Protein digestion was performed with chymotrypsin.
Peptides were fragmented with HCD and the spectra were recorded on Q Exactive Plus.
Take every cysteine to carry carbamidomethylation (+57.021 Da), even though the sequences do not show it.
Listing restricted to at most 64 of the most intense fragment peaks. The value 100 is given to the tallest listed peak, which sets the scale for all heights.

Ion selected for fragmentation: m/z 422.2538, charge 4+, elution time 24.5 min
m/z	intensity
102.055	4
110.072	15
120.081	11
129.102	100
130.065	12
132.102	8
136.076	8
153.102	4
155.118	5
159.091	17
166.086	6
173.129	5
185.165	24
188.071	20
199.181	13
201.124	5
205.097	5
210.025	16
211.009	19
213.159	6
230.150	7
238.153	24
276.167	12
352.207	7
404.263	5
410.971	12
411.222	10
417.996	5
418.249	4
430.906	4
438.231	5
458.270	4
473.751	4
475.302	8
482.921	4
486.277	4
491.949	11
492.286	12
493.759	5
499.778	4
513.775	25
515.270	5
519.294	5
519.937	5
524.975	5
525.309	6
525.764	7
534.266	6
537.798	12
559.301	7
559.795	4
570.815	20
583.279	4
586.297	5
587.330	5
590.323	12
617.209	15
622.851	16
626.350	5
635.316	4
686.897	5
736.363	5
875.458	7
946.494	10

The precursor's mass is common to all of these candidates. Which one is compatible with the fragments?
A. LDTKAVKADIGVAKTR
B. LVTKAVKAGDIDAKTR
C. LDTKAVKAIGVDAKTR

Option B.

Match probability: 99%
Fragment annotation: a2 = 185.165, b2 = 213.159, y4(2+) = 238.153, y2 = 276.167, y6(2+) = 352.207, y3 = 404.263, prec-NH3(4+) = 417.996, prec-NH3(4+) iso1 = 418.249, y8(2+) = 438.231, y13(3+) = 458.270, y9(2+) = 473.751, y4 = 475.302, y14(3+) = 491.949, y14(3+) iso1 = 492.286, y15(3+) = 524.975, y15(3+) iso1 = 525.309, y10(2+) = 537.798, y11(2+) = 587.330, y5 = 590.323, y12(2+) = 622.851, y13(2+) = 686.897, y8 = 875.458, y9 = 946.494